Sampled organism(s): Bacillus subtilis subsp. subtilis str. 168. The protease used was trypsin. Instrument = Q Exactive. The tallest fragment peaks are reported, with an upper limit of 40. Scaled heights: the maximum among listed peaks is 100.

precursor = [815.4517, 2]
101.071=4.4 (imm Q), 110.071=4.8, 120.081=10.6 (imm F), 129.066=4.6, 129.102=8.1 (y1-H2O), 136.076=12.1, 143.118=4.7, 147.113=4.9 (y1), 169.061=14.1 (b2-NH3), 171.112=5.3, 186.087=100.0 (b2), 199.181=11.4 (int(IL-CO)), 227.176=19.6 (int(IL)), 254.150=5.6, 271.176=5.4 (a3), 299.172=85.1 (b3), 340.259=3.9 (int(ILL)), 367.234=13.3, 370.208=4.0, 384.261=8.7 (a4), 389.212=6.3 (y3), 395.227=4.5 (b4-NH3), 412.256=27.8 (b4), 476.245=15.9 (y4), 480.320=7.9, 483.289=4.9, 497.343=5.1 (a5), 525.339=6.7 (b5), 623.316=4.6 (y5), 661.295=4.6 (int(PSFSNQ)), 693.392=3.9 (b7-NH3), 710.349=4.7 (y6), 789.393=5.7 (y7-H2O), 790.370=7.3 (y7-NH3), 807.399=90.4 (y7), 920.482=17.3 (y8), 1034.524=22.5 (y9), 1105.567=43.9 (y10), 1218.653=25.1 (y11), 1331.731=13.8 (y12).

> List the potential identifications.
1. GQILLANLPSFSNQK	0.99